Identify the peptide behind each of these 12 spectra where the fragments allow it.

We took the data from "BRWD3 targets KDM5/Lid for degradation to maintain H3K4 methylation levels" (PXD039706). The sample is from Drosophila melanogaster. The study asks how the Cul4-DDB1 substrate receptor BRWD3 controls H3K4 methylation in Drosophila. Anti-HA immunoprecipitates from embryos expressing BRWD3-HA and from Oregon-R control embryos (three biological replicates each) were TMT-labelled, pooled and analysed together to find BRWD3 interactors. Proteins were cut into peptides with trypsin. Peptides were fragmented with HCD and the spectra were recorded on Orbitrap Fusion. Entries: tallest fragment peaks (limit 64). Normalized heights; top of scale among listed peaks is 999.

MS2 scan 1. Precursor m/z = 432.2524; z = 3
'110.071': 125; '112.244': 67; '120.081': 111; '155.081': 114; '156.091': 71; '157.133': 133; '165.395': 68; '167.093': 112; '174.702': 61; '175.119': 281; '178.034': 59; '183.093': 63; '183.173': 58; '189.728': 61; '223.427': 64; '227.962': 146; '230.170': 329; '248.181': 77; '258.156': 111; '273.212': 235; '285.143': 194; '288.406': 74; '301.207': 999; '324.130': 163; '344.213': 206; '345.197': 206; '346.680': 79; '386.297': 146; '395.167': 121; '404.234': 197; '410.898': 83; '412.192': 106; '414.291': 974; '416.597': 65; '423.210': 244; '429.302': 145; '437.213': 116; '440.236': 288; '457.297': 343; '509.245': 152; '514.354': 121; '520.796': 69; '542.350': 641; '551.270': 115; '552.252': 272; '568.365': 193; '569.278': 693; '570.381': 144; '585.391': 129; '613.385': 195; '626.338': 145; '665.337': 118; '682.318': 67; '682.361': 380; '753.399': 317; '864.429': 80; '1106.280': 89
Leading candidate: [TMT6plex]-ALQALEH[Carbamidomethyl]AR (confidence 75%); another sequence or form (confidence 25%)
Matched peaks:
175.119	y1 +R
440.236	y3 +H[Carbamidomethyl]A
569.278	y4 +E
285.143	y4^2
682.361	y5 +L
753.399	y6 +A
301.207	b1 +[TMT6plex]-A
414.291	b2 +L
542.350	b3 +Q
613.385	b4 +A
423.210	y3-NH3
551.270	y4-H2O
552.252	y4-NH3
665.337	y5-NH3
864.429	y7-NH3
273.212	a1
386.297	a2
514.354	a3
585.391	a4
324.130	int(EH[Carbamidomethyl])
395.167	int(EH[Carbamidomethyl]A)
437.213	int(LEH[Carbamidomethyl])
110.071	immonium H
230.170	intact tag

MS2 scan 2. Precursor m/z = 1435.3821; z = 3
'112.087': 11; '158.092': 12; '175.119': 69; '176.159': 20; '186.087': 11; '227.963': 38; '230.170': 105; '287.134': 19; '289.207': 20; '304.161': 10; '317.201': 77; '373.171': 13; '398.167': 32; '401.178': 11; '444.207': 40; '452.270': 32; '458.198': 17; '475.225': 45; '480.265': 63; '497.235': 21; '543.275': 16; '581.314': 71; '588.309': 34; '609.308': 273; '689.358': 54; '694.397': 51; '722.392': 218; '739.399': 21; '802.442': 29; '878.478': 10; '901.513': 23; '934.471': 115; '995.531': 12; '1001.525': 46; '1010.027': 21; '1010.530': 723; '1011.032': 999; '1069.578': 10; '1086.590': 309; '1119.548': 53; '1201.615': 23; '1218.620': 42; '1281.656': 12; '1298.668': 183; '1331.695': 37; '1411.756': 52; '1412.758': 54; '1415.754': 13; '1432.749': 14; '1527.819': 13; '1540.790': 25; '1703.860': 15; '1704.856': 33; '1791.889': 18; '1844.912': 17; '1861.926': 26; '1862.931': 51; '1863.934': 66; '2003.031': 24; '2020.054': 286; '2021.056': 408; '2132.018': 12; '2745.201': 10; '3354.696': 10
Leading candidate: [TMT6plex]-YSEETFIIDK[TMT6plex]H[Oxidation]DSQSFATFNFTNLGMLLSEGER selected as M+3 (confidence 80%); [TMT6plex]-YSEETFIIDK[TMT6plex]HDSQSFATFNFTNLGM[Oxidation]LLSEGER selected as M+3 (confidence 10%)
The site of the modification is ambiguous.
Matched peaks (top candidate):
175.119	y1 +R
304.161	y2 +E
934.471	y8
1218.620	y11 +NLG
480.265	b2 +[TMT6plex]-YS
609.308	b3 +E
1862.931	b28^2
158.092	y1-NH3
287.134	y2-NH3
1119.548	b15-NH3^2
452.270	a2
581.314	a3
112.087	immonium R-NH3
230.170	intact tag

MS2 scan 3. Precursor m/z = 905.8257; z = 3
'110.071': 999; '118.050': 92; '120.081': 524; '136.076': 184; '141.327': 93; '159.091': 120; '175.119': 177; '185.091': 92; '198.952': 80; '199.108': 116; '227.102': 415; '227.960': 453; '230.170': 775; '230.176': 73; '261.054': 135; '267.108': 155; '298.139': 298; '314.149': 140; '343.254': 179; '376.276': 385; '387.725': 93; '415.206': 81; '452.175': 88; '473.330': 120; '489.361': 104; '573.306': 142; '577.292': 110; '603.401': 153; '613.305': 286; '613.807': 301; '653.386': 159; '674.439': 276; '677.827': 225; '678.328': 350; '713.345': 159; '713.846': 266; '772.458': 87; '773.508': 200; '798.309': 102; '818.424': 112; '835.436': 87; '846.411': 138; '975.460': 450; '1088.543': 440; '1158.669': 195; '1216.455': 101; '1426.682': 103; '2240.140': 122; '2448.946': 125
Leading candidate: [TMT6plex]-DIDSWEIHEAFAGQIVANLK[TMT6plex] selected as M+1 (confidence 98%)
Calculated monoisotopic mass: 2713.4481 Da; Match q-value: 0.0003
Matched peaks:
376.276	y1 +K[TMT6plex]
489.361	y2 +L
603.401	y3 +N
674.439	y4 +A
773.508	y5 +V
573.306	b3 +[TMT6plex]-DID
846.411	b5 +SW
975.460	b6 +E
1088.543	b7 +I
613.305	b8^2 +H
677.827	b9^2 +E
713.345	b10^2 +A
2240.140	y18-NH3
818.424	a5
267.108	int(HE)
110.071	immonium H
120.081	immonium F
159.091	immonium W
230.170	intact tag
613.807	b8^2+i
678.328	b9^2+i
713.846	b10^2+i

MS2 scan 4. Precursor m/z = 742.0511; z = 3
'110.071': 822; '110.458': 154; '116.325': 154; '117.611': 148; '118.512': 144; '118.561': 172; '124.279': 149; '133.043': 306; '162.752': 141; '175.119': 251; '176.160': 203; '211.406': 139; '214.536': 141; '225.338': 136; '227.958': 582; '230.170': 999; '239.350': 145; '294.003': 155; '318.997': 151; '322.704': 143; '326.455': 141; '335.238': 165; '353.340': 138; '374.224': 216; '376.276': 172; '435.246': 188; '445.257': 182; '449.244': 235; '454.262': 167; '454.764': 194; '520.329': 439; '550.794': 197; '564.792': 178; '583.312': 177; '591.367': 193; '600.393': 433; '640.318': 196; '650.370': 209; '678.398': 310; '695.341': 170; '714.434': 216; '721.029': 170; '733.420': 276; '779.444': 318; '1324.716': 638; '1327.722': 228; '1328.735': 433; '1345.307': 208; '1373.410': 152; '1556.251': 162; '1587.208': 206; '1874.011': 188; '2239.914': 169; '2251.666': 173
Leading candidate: [TMT6plex]-VALSHC[Carbamidomethyl]TESTETSASGK[TMT6plex] selected as M+1 (confidence 90%)
Calculated monoisotopic mass: 2222.1255 Da; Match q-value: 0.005
Matched peaks:
376.276	y1 +K[TMT6plex]
520.329	y3 +SG
591.367	y4 +A
678.398	y5 +S
779.444	y6 +T
600.393	b4
449.244	b6^2 +HC[Carbamidomethyl]
110.071	immonium H
133.043	immonium C(cam)
230.170	intact tag

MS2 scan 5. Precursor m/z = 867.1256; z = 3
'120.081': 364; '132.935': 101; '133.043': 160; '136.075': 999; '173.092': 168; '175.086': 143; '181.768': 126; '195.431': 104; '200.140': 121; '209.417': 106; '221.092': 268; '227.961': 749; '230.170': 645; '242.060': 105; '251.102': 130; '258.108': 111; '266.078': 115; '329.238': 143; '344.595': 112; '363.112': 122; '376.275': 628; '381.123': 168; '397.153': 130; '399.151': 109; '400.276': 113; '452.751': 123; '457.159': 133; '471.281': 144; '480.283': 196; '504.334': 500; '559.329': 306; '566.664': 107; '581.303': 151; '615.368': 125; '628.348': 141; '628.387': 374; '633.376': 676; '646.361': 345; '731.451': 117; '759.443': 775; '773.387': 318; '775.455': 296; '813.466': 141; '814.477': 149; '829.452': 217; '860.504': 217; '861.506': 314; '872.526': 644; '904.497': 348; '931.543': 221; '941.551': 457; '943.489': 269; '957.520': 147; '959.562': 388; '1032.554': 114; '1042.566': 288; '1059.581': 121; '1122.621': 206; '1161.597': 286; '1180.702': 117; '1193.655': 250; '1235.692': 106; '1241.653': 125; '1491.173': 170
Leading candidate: [TMT6plex]-TLDSLLSYATEDEANLEQK[TMT6plex] selected as M+1 (confidence 99%)
Calculated monoisotopic mass: 2597.3478 Da; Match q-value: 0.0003
Matched peaks:
376.275	y1 +K[TMT6plex]
504.334	y2 +Q
633.376	y3 +E
860.504	y5 +NL
931.543	y6 +A
559.329	b3 +[TMT6plex]-TLD
646.361	b4 +S
759.443	b5 +L
872.526	b6 +L
959.562	b7 +S
1122.621	b8 +Y
1193.655	b9 +A
615.368	y3-H2O
1042.566	y7-H2O
628.348	b4-H2O
941.551	b7-H2O
731.451	a5
173.092	int(AT)
251.102	int(SY)
258.108	int(EQ)
136.075	immonium Y
230.170	intact tag
861.506	y5+i

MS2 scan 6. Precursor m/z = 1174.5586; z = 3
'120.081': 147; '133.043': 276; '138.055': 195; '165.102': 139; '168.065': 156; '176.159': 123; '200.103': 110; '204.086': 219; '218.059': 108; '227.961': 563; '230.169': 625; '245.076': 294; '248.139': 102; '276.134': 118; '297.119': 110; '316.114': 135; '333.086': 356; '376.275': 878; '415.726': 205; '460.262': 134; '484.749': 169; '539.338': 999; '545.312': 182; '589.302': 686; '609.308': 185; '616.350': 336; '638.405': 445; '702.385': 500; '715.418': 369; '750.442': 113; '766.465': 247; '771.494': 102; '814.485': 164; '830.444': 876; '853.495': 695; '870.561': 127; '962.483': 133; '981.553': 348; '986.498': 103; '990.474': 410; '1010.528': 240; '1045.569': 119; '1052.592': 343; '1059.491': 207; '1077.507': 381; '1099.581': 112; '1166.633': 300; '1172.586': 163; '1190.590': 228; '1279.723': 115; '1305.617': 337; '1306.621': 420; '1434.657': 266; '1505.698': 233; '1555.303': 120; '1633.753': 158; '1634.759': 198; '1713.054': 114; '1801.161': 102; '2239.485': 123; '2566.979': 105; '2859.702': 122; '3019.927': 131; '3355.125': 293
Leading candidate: [TMT6plex]-TEELQC[Carbamidomethyl]SIDEAQFC[Carbamidomethyl]GDELNAQSQVYK[TMT6plex] selected as M+1 (confidence 99%)
Calculated monoisotopic mass: 3519.6540 Da; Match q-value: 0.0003
Matched peaks:
376.275	y1 +K[TMT6plex]
539.338	y2 +Y
638.405	y3 +V
766.465	y4 +Q
853.495	y5 +S
981.553	y6 +Q
1052.592	y7 +A
1166.633	y8 +N
1279.723	y9 +L
460.262	b2 +[TMT6plex]-TE
589.302	b3 +E
702.385	b4 +L
830.444	b5 +Q
990.474	b6 +C[Carbamidomethyl]
1077.507	b7 +S
1190.590	b8 +I
1305.617	b9 +D
1434.657	b10 +E
1505.698	b11 +A
1633.753	b12 +Q
1059.491	b7-H2O
1172.586	b8-H2O
962.483	a6
200.103	int(AQ)
218.059	int(C[Carbamidomethyl]G)
245.076	int(DE)
248.139	int(QF-CO)
276.134	int(QF)
316.114	int(DEA)
333.086	int(C[Carbamidomethyl]GD)
120.081	immonium F
133.043	immonium C(cam)
230.169	intact tag
1306.621	b9+i
1634.759	b12+i

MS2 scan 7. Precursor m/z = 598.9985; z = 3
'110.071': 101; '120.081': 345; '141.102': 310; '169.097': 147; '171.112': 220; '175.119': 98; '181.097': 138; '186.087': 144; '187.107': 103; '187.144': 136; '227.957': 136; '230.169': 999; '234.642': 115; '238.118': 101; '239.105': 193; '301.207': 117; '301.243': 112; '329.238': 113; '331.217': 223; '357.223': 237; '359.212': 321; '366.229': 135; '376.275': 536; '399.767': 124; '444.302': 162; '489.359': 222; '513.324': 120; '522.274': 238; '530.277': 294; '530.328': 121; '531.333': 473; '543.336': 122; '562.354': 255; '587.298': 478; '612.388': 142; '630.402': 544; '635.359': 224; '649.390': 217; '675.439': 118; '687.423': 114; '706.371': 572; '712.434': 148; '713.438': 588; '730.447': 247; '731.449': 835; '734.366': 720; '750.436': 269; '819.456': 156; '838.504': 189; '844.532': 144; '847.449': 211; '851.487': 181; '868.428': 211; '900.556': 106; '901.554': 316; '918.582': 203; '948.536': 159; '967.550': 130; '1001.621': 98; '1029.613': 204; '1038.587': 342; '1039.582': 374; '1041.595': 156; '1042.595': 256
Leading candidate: [TMT6plex]-Q[Deamidated]GNGFIPTTC[Carbamidomethyl]LK[TMT6plex] (confidence 85%); [TMT6plex]-QGN[Deamidated]GFIPTTC[Carbamidomethyl]LK[TMT6plex] (confidence 10%)
The site of the modification is ambiguous.
Calculated monoisotopic mass: 1793.9752 Da; Error: -0.8 ppm; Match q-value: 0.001
Matched peaks (top candidate):
376.275	y1 +K[TMT6plex]
489.359	y2 +L
649.390	y3 +C[Carbamidomethyl]
750.436	y4 +T
851.487	y5 +T
948.536	y6 +P
359.212	b1 +[TMT6plex]-Q[Deamidated]
530.277	b3 +GN
587.298	b4 +G
734.366	b5 +F
847.449	b6 +I
331.217	a1
706.371	a5
819.456	a6
120.081	immonium F
230.169	intact tag

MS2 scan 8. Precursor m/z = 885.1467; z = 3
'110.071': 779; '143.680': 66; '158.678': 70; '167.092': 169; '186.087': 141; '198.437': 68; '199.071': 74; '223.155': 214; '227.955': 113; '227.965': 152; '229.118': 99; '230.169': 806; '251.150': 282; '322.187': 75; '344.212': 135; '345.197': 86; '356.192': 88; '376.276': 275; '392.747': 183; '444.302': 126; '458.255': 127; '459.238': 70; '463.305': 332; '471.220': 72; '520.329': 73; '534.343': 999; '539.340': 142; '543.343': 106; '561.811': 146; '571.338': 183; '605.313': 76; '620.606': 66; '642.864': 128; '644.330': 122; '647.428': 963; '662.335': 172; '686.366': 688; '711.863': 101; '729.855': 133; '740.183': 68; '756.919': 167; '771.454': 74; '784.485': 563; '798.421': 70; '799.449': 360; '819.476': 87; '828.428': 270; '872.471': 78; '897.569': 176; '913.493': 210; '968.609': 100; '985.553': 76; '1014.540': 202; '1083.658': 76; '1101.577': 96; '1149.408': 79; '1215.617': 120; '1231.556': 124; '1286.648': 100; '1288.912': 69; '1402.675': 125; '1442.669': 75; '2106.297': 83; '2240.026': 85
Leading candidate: [TMT6plex]-NNIDINTSNAN[Deamidated]GLNALHLASK[TMT6plex] (confidence 85%); another sequence or form (confidence 15%)
Calculated monoisotopic mass: 2652.4237 Da; Error: -2.0 ppm
Matched peaks:
376.276	y1 +K[TMT6plex]
463.305	y2 +S
534.343	y3 +A
647.428	y4 +L
784.485	y5 +H
392.747	y5^2
897.569	y6 +L
968.609	y7 +A
344.212	b1 +[TMT6plex]-N
458.255	b2 +N
571.338	b3 +I
686.366	b4 +D
799.449	b5 +I
913.493	b6 +N
1014.540	b7 +T
1101.577	b8 +S
1215.617	b9 +N
1286.648	b10 +A
223.155	y2-H2O^2
543.343	a3
771.454	a5
186.087	int(NA)
229.118	int(ID)
251.150	int(LH)
322.187	int(ALH)
356.192	int(GLNA)
110.071	immonium H
230.169	intact tag

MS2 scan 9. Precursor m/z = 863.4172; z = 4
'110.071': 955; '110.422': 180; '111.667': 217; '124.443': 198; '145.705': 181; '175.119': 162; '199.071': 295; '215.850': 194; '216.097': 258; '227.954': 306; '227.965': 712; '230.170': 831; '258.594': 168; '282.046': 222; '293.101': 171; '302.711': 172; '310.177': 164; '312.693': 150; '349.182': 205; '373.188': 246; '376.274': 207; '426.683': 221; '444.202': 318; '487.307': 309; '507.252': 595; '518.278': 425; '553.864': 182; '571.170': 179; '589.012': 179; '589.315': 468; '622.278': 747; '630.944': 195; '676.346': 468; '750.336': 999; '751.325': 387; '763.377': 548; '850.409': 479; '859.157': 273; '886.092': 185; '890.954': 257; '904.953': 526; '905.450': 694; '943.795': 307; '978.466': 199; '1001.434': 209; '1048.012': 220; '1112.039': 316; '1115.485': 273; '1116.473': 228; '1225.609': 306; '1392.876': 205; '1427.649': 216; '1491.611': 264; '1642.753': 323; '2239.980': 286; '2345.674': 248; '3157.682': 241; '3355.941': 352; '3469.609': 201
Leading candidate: [TMT6plex]-SSNASSSQSQEEK[TMT6plex]PTSQ[Deamidated]LNNHQDASSSR (confidence 40%); [TMT6plex]-SSNASSSQSQ[Deamidated]EEK[TMT6plex]PTSQLNNHQDASSSR (confidence 30%); [TMT6plex]-SSNASSSQSQEEK[TMT6plex]PTSQLN[Deamidated]NHQDASSSR (confidence 5%); [TMT6plex]-SSNASSSQSQEEK[TMT6plex]PTSQLNNHQDASSSR selected as M+1 (confidence 5%); another sequence or form (confidence 20%)
Matched peaks (top candidate):
175.119	y1 +R
349.182	y3 +SS
507.252	y5 +AS
622.278	y6 +D
750.336	y7 +Q
444.202	y8^2 +H
1001.434	y9 +N
1115.485	y10 +N
1642.753	y15
518.278	b3 +[TMT6plex]-SSN
589.315	b4 +A
676.346	b5 +S
763.377	b6 +S
850.409	b7 +S
978.466	b8 +Q
904.953	b13^2
1112.039	b17^2
1225.609	b19^2 +LN
943.795	b22^3 +NHQ
859.157	p-NH3^4
216.097	int(SQ)
487.307	int(EK[TMT6plex])
110.071	immonium H
230.170	intact tag
905.450	b13^2+i

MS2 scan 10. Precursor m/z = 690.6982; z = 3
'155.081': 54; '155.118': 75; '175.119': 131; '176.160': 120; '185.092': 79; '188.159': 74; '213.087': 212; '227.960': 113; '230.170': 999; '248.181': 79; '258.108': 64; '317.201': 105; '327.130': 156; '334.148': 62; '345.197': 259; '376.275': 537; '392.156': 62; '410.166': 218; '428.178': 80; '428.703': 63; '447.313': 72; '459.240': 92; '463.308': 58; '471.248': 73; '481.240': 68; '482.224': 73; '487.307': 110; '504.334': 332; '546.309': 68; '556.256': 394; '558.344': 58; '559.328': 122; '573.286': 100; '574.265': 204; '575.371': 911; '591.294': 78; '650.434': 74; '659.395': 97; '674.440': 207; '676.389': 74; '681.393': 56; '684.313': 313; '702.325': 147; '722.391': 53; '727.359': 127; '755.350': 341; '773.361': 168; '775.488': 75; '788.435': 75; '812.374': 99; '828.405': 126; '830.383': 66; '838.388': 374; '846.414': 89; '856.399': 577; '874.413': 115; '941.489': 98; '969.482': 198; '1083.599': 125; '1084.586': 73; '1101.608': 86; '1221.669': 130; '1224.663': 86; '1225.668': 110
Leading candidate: [TMT6plex]-NN[Ammonia-loss]DQATLPDNTVAQK[TMT6plex] (confidence 35%); [TMT6plex]-N[Ammonia-loss]NDQATLPDNTVAQK[TMT6plex] (confidence 35%); another sequence or form (confidence 30%)
The site of the modification is ambiguous.
Matched peaks (top candidate):
376.275	y1 +K[TMT6plex]
504.334	y2 +Q
575.371	y3 +A
674.440	y4 +V
775.488	y5 +T
1101.608	y8 +PDN
556.256	b3 +[TMT6plex]-NN[Ammonia-loss]D
684.313	b4 +Q
755.350	b5 +A
856.399	b6 +T
969.482	b7 +L
487.307	y2-NH3
558.344	y3-NH3
1083.599	y8-H2O
1084.586	y8-NH3
838.388	b6-H2O
727.359	a5
828.405	a6
941.489	a7
185.092	int(PD-CO)
213.087	int(PD)
327.130	int(PDN)
428.178	int(PDNT)
230.170	intact tag

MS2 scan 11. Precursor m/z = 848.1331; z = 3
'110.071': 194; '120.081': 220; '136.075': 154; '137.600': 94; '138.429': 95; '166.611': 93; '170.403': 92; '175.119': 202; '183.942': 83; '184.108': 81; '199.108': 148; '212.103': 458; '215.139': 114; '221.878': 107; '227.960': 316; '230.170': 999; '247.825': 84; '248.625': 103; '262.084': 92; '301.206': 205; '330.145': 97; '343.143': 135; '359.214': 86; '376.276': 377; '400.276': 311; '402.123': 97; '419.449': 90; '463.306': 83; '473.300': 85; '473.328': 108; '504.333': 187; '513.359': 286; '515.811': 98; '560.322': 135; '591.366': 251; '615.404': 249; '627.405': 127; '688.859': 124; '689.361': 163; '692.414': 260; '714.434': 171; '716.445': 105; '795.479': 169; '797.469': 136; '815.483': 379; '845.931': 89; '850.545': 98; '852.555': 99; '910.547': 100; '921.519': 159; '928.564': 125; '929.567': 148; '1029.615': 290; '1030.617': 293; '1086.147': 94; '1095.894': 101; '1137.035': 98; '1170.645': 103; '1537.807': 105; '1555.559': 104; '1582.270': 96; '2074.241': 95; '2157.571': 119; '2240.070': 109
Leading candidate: [TMT6plex]-AVINSTITPNMTFTQTSQK[TMT6plex] selected as M+2 (confidence 98%)
Calculated monoisotopic mass: 2539.3722 Da; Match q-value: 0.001
Matched peaks:
376.276	y1 +K[TMT6plex]
504.333	y2 +Q
591.366	y3 +S
692.414	y4 +T
921.519	y6 +TQ
301.206	b1 +[TMT6plex]-A
400.276	b2 +V
513.359	b3 +I
627.405	b4 +N
714.434	b5 +S
815.483	b6 +T
928.564	b7 +I
1029.615	b8 +T
797.469	b6-H2O
343.143	int(PNM)
120.081	immonium F
230.170	intact tag
929.567	b7+i
1030.617	b8+i

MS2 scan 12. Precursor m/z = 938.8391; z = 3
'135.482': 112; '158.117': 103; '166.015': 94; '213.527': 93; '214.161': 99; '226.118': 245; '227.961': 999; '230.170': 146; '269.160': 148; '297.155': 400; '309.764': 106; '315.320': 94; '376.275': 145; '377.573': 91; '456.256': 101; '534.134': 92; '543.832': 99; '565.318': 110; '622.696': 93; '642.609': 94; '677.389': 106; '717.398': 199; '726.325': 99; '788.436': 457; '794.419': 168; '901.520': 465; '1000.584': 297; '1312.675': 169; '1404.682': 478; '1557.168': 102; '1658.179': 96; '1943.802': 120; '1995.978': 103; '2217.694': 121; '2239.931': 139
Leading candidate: [TMT6plex]-LSETGALVPAGAIPTSSTHYQQVTR selected as M+1 (confidence 90%)
Calculated monoisotopic mass: 2812.4922 Da; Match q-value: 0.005
Matched peaks:
794.419	y6
1404.682	y12
717.398	b5
788.436	b6 +A
901.520	b7 +L
1000.584	b8 +V
226.118	int(PAG)
297.155	int(PAGA)
230.170	intact tag